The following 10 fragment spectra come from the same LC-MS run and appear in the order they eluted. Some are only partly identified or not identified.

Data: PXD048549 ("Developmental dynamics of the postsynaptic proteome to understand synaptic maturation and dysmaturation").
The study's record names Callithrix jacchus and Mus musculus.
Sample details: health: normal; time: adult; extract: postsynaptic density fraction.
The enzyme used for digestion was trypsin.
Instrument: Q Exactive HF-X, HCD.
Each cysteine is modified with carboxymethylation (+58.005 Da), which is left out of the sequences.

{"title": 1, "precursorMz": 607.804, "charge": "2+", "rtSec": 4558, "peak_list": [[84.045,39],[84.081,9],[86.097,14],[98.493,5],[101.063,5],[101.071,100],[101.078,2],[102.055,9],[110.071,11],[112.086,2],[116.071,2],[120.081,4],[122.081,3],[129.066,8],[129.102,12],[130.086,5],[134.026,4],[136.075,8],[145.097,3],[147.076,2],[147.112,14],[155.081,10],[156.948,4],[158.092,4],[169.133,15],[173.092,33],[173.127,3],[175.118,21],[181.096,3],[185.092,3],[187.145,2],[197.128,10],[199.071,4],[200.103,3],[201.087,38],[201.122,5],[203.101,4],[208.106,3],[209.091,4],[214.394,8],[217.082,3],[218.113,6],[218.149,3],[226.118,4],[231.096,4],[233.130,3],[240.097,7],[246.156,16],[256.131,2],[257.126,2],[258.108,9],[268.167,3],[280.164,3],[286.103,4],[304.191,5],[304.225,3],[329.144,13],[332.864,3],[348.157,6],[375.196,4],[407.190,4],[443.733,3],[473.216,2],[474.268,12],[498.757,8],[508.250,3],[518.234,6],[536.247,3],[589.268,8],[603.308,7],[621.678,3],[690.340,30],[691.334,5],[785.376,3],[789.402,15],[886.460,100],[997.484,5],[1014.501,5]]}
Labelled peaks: 101.071 -> Q immonium, 886.460 -> y8, 84.045 -> E-H2O immonium, 201.087 -> b2, 173.092 -> a2, 690.340 -> y6, 175.118 -> y1, 246.156 -> y2, 169.133 -> internal PV-CO, 789.402 -> y7, 329.144 -> b3, 474.268 -> y4, 197.128 -> internal PV, 102.055 -> E immonium, 258.108 -> internal EQ, 498.757 -> y9-H2O++, 603.308 -> y5, 240.097 -> internal EQ-H2O, 997.484 -> y9-NH3, 375.196 -> y3, 158.092 -> y1-NH3, 199.071 -> internal SE-H2O, 226.118 -> internal QP, 217.082 -> internal SE, 443.733 -> y8++, 112.086 -> R-NH3 immonium
Top hit: AEQPVSEVEAR (confident)
Modified residues: none
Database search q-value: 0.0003

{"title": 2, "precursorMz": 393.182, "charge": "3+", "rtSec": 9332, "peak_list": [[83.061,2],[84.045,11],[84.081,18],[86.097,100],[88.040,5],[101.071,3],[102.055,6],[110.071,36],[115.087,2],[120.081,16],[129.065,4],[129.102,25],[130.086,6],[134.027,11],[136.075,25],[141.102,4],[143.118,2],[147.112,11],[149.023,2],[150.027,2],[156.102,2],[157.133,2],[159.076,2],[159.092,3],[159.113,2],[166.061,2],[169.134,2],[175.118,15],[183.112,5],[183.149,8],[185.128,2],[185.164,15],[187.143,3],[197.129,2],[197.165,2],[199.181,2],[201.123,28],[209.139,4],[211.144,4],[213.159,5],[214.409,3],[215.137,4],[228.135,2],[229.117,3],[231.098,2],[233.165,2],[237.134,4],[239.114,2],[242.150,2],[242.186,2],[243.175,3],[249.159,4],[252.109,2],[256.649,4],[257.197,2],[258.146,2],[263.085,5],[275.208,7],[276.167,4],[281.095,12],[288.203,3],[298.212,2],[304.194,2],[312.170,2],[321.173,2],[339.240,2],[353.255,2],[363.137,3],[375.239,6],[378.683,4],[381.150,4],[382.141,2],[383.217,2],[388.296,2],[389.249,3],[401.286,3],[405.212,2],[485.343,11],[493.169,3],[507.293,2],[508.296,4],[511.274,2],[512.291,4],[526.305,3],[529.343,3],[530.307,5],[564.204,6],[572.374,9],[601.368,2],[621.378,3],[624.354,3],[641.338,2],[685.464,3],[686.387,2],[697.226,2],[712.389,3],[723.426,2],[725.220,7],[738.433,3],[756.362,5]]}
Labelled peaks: 86.097 -> L/I immonium, 110.071 -> H immonium, 120.081 -> F immonium, 175.118 -> y1, 281.095 -> a2, 134.027 -> a1, 84.045 -> E-H2O immonium, 102.055 -> E immonium, 375.239 -> y3, 756.362 -> y6, 88.040 -> D immonium, 256.649 -> y4++, 276.167 -> y2, 512.291 -> y4, 378.683 -> y6++, 312.170 -> y5-H2O++, 641.338 -> y5, 321.173 -> y5++
Top hit: CFIDEHVTR (likely)

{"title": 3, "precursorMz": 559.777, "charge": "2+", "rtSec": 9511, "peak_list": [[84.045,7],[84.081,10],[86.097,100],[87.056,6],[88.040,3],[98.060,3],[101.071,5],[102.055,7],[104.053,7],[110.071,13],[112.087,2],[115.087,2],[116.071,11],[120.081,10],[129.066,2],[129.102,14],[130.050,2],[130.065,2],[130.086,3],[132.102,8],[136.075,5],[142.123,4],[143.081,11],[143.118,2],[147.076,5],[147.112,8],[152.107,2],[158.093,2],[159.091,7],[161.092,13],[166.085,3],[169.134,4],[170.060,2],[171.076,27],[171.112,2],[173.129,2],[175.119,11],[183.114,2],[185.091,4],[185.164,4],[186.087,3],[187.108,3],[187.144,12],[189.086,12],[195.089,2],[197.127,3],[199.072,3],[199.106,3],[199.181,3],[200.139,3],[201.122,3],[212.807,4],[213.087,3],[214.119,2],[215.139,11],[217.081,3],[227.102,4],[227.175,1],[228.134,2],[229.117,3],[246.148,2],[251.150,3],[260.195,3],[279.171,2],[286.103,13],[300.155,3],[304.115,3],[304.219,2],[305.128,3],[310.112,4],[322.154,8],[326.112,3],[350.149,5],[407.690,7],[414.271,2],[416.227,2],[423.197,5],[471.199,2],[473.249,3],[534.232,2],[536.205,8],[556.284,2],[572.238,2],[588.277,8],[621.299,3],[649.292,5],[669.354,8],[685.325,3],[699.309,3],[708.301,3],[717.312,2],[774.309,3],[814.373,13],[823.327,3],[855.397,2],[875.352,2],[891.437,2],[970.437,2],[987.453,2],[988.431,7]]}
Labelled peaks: 86.097 -> L/I immonium, 110.071 -> H immonium, 187.144 -> a2, 215.139 -> b2, 120.081 -> F immonium, 132.102 -> y1, 988.431 -> y9-NH3, 84.045 -> E-H2O immonium, 102.055 -> E immonium, 87.056 -> N immonium, 197.127 -> b2-H2O, 229.117 -> y2-NH3, 685.325 -> b6, 556.284 -> b5, 970.437 -> b9-NH3, 471.199 -> internal GFHE, 987.453 -> b9, 246.148 -> y2, 855.397 -> b8-H2O, 228.134 -> y2-H2O
Top hit: LTGFHETSNI (possible)

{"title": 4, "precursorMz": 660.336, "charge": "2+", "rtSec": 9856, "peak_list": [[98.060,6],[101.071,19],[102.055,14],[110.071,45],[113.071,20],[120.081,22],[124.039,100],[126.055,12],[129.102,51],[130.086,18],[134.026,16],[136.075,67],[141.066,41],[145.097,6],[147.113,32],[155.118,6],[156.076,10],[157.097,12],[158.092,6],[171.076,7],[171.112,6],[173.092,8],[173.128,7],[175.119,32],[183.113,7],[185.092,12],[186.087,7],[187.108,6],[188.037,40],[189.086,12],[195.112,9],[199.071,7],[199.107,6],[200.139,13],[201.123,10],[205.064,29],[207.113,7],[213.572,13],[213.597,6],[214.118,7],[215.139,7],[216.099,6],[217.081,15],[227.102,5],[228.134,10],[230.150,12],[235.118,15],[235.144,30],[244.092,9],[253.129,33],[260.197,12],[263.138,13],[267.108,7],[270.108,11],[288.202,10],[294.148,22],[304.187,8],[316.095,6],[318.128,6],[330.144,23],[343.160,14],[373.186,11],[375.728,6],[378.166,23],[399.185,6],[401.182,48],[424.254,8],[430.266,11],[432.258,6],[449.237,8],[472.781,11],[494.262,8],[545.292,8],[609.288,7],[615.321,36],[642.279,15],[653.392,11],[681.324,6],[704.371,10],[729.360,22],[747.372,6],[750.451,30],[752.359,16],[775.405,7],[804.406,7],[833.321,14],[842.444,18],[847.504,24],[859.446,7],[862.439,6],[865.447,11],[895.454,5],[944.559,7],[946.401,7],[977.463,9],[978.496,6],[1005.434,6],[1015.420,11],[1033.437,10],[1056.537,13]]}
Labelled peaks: 136.075 -> Y immonium, 615.321 -> y6, 175.119 -> y1, 235.144 -> a2, 378.166 -> b3, 729.360 -> y7, 101.071 -> Q immonium, 842.444 -> y8, 263.138 -> b2, 1056.537 -> y10, 158.092 -> y1-NH3
Top hit: YVDVLNPSGAQR with an M+1 precursor (likely)

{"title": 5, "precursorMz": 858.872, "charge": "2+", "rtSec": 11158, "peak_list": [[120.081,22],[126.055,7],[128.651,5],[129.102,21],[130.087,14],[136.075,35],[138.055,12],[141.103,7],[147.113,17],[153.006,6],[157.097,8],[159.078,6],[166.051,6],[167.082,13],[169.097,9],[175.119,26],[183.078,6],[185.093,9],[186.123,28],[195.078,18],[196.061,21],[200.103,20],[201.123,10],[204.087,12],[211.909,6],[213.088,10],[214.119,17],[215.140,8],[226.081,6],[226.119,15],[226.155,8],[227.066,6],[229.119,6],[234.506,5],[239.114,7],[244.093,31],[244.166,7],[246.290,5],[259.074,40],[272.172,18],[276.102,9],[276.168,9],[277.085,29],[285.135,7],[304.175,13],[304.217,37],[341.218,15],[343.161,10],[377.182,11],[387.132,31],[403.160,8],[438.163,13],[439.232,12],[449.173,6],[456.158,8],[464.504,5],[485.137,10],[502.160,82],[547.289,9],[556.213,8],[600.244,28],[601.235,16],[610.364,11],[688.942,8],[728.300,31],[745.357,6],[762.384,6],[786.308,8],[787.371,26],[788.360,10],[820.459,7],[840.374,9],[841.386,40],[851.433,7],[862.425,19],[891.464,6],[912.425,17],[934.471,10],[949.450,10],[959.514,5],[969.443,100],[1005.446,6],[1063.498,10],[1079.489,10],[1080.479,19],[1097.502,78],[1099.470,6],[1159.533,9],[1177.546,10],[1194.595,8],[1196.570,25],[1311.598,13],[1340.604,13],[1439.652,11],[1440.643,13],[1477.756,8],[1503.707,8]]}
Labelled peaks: 969.443 -> y8, 502.160 -> b4-H2O, 1097.502 -> y9, 259.074 -> b2-H2O, 841.386 -> y6, 136.075 -> Y immonium, 728.300 -> y5, 387.132 -> b3-H2O, 244.093 -> internal QD, 277.085 -> b2, 600.244 -> y4, 175.119 -> y1, 1196.570 -> y10, 1080.479 -> y9-NH3, 912.425 -> y7, 601.235 -> b5-H2O, 1311.598 -> y11, 1440.643 -> y12 isotope, 439.232 -> y3, 1439.652 -> y12, 1079.489 -> y9-H2O, 213.088 -> b2-CH4SO, 343.161 -> internal QDV, 276.102 -> internal M[Oxidation]Q, 276.168 -> y2, 786.308 -> b7-H2O, 1099.470 -> b10-NH3
Top hit: EM[Oxidation]QDVQGALQCYTR with an M+1 precursor (confident)
Modified residues: oxidation on M2
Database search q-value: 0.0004

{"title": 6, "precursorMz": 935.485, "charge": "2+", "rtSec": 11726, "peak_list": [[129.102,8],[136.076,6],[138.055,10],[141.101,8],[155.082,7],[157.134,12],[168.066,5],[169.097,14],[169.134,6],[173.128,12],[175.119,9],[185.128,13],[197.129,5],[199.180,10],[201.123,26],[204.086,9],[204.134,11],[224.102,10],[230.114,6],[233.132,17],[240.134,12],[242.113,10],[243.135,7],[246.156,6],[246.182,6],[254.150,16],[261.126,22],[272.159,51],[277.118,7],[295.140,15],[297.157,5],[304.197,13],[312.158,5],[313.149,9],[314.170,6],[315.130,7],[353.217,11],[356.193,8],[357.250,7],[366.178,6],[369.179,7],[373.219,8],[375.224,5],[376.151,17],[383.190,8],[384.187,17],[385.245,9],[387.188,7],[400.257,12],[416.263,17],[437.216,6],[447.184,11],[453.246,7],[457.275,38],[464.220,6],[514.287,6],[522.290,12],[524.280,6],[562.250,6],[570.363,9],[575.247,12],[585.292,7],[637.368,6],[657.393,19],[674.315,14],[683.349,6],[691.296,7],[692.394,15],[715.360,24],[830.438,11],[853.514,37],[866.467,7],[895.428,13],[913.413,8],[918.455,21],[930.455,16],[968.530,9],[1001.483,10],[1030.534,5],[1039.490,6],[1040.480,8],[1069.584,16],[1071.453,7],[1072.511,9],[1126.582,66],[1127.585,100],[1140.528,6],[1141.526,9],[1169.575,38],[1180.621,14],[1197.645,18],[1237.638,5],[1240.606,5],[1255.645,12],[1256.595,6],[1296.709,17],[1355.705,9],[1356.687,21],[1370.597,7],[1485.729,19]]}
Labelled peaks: 1126.582 -> y11, 272.159 -> b3, 201.123 -> b2, 1356.687 -> y13, 1485.729 -> y14, 416.263 -> y4, 254.150 -> b3-H2O, 173.128 -> a2, 830.438 -> y8, 175.119 -> y1, 385.245 -> b4, 315.130 -> internal QGE, 357.250 -> a4, 246.156 -> y2, 314.170 -> internal AIE, 514.287 -> b5, 297.157 -> internal PAQ
Top hit: TVAIETQ[Deamidated]PAQGELDAVAR (possible); or TVAIETQPAQ[Deamidated]GELDAVAR (unlikely)

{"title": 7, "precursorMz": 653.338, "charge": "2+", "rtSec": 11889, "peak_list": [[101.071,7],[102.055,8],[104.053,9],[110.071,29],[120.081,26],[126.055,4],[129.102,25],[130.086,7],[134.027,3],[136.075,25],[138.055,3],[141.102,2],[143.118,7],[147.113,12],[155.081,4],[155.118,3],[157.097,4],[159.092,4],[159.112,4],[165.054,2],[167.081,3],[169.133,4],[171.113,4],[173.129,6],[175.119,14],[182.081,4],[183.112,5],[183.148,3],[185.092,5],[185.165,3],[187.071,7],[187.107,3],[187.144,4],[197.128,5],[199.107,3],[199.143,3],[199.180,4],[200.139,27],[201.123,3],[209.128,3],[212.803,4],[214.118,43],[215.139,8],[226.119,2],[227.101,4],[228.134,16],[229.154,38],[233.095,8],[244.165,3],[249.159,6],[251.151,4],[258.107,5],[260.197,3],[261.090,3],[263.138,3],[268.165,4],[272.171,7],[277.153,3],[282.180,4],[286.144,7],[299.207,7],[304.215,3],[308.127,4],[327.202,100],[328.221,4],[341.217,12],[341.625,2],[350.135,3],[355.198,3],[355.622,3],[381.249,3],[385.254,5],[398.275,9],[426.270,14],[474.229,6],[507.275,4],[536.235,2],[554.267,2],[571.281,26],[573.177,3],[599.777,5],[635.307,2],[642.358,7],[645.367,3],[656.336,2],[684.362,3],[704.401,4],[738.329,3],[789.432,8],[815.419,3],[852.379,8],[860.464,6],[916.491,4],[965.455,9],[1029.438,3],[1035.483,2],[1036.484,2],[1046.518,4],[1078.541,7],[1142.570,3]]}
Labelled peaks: 200.139 -> a2, 129.102 -> y1-H2O, 228.134 -> b2, 341.217 -> b3, 147.113 -> y1, 965.455 -> y8, 852.379 -> y7, 1078.541 -> y9, 130.086 -> y1-NH3, 474.229 -> y8-H2O++, 260.197 -> y2, 738.329 -> y6, 536.235 -> y4
Top hit: NLLLNTTCDLK (likely); or NLLINTTCDLK (unlikely)

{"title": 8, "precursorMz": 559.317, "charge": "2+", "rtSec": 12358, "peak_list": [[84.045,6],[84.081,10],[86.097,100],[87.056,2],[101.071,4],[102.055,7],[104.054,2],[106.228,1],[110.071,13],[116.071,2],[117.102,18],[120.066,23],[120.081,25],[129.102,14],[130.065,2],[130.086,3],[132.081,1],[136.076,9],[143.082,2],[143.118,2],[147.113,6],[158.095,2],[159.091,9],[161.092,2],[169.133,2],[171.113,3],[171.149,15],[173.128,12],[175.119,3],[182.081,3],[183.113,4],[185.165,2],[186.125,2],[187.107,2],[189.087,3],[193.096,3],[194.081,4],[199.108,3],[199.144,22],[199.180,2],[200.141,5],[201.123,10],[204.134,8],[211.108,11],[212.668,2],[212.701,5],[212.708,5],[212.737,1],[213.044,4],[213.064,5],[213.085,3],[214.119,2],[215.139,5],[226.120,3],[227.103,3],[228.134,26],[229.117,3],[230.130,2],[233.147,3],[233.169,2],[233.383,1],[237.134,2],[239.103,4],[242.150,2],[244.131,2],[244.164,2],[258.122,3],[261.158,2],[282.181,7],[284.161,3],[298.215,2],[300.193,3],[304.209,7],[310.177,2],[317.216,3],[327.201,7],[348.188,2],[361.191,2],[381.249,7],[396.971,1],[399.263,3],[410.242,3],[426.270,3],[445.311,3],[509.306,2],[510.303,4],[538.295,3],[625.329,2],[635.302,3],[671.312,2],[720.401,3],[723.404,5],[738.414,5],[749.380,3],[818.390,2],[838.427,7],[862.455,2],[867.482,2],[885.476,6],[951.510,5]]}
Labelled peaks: 86.097 -> L/I immonium, 120.081 -> F immonium, 120.066 -> y1, 110.071 -> H immonium, 102.055 -> y1-H2O, 885.476 -> b8, 738.414 -> b7, 215.139 -> y2-H2O, 510.303 -> a5, 189.087 -> b2, 284.161 -> b3-H2O, 233.147 -> y2, 720.401 -> b7-H2O, 538.295 -> b5, 161.092 -> a2, 867.482 -> b8-H2O, 625.329 -> b6, 348.188 -> internal SLF
Top hit: STLVHSLFLT (likely)

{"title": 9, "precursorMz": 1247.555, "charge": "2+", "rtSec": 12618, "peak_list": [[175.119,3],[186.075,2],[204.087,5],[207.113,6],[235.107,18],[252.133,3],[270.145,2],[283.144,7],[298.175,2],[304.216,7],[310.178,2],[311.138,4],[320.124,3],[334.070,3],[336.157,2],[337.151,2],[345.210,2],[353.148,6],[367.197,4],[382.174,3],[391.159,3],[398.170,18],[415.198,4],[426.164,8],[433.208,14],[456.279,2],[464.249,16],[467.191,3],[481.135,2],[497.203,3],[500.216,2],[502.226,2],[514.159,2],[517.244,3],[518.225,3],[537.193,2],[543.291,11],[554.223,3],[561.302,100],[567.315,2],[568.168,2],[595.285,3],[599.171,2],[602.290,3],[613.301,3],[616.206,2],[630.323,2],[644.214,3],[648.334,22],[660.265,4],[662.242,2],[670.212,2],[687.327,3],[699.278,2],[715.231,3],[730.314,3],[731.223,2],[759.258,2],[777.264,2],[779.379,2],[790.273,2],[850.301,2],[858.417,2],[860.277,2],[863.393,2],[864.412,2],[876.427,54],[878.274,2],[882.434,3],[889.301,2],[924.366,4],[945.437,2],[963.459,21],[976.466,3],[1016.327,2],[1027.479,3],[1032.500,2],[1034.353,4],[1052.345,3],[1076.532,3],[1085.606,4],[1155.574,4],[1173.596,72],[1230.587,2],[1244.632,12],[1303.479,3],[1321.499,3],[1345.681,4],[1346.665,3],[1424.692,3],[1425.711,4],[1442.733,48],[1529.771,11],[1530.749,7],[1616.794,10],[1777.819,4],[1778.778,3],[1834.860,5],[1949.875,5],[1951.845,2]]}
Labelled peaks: 561.302 -> y5, 1173.596 -> y11, 876.427 -> y8, 1442.733 -> y14, 648.334 -> y6, 963.459 -> y9, 235.107 -> b2, 398.170 -> b3, 464.249 -> y4, 1244.632 -> y12, 1529.771 -> y15, 1616.794 -> y16, 426.164 -> internal YFN[Deamidated], 283.144 -> internal YF-CO, 207.113 -> a2, 1949.875 -> y19, 1777.819 -> y17, 1345.681 -> y13, 415.198 -> internal PPGY, 311.138 -> internal YF, 1034.353 -> b9-H2O, 1425.711 -> y14-NH3, 660.265 -> b5, 367.197 -> y3, 613.301 -> internal PLSPMS, 320.124 -> internal FN[Deamidated]G, 252.133 -> internal PPG, 1321.499 -> b12, 382.174 -> internal AYF, 497.203 -> internal AYFN[Deamidated], 334.070 -> internal N[Deamidated]GC, 270.145 -> internal PTA, 858.417 -> y8-H2O, 298.175 -> internal PLS, 699.278 -> b6-H2O, 567.315 -> internal PTAPLS, 779.379 -> y7, 310.178 -> y2, 481.135 -> internal FN[Deamidated]GC, 630.323 -> y6-H2O
Top hit: YAYFN[Deamidated]GCSSPTAPLSPMSPPGYK (probable)
Modified residues: deamidation on N5

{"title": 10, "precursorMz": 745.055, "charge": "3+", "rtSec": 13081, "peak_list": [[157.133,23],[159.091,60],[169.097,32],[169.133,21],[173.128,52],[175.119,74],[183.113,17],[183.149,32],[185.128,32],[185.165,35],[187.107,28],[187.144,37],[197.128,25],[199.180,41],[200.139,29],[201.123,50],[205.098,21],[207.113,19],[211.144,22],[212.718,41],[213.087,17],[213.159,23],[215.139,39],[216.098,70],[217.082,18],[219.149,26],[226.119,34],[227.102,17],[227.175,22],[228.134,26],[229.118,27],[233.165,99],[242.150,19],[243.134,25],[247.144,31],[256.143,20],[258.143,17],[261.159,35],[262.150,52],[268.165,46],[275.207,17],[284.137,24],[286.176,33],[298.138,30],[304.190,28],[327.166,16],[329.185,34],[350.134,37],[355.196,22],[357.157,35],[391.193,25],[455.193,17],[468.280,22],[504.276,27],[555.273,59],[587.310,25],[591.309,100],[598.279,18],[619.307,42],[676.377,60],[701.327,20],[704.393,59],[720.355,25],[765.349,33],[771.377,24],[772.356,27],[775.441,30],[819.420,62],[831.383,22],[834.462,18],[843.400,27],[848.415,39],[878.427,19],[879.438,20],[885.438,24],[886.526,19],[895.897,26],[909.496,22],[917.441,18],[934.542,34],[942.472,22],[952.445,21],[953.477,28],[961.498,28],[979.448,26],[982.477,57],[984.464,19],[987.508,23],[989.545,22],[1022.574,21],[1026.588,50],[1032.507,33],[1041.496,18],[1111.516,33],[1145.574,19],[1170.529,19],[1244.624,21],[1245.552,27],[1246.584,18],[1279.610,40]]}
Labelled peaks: 591.309 -> y5, 175.119 -> y1, 819.420 -> y7, 704.393 -> y6, 555.273 -> internal PQTLD, 982.477 -> y8, 262.150 -> y2, 268.165 -> b3-H2O, 1279.610 -> y11, 1111.516 -> y9, 286.176 -> b3, 185.128 -> b2, 298.138 -> internal PAE, 504.276 -> y4, 391.193 -> y3, 157.133 -> a2, 917.441 -> y16++, 327.166 -> internal PQT
Top hit: LATLPQTLDPAEYDISLESR with an M+1 precursor (confident)
Modified residues: none
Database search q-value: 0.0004